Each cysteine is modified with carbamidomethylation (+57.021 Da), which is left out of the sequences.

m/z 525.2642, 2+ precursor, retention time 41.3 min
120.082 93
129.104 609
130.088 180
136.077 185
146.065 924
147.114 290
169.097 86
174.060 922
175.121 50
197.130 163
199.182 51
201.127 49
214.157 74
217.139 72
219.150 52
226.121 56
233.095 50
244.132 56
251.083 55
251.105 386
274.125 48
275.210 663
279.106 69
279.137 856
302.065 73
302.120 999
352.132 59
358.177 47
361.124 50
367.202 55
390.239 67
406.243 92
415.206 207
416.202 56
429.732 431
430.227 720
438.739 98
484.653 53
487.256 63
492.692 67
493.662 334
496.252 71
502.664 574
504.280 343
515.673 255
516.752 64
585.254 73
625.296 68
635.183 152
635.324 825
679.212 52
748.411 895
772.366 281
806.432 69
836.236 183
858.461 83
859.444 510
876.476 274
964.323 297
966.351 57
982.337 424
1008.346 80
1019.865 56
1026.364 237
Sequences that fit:
  [Acetyl]-MQLMNDKK - confident, 99%
Modified residues: acetylation on the N-terminus
Formula: C43H76N12O14S2
Explained intensity: 61%
Source protein: KH domain-containing RNA-binding protein QKI (QKI, Q96PU8)
Protein positions: 19-26
Residues whose order the peaks leave open: none
Fragment matches:
120.082 93 unassigned
129.104 609 y1-H2O
130.088 180 y1-NH3
136.077 185 unassigned
146.065 924 a1
147.114 290 y1
169.097 86 unassigned
174.060 922 b1
175.121 50 unassigned
197.130 163 unassigned
199.182 51 unassigned
201.127 49 unassigned
214.157 74 unassigned
217.139 72 unassigned
219.150 52 unassigned
226.121 56 unassigned
233.095 50 unassigned
244.132 56 y4-NH3²⁺
251.083 55 unassigned
251.105 386 unassigned
274.125 48 a2
275.210 663 y2
279.106 69 unassigned
279.137 856 unassigned
302.065 73 unassigned
302.120 999 b2
352.132 59 unassigned
358.177 47 int. NDK
361.124 50 int. MND
367.202 55 unassigned
390.239 67 y3
406.243 92 unassigned
415.206 207 b3
416.202 56 unassigned
429.732 431 y7-H2O²⁺
430.227 720 y7-NH3²⁺
438.739 98 y7²⁺
484.653 53 unassigned
487.256 63 y4-NH3
492.692 67 unassigned
493.662 334 unassigned
496.252 71 unassigned
502.664 574 unassigned
504.280 343 y4
515.673 255 unassigned
516.752 64 precursor-NH3²⁺
585.254 73 unassigned
625.296 68 unassigned
635.183 152 unassigned
635.324 825 y5
679.212 52 unassigned
748.411 895 y6
772.366 281 unassigned
806.432 69 unassigned
836.236 183 unassigned
858.461 83 y7-H2O
859.444 510 y7-NH3
876.476 274 y7
964.323 297 unassigned
966.351 57 unassigned
982.337 424 unassigned
1008.346 80 unassigned
1019.865 56 unassigned
1026.364 237 unassigned

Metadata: Organism: Homo sapiens. Fragment ions were generated by HCD.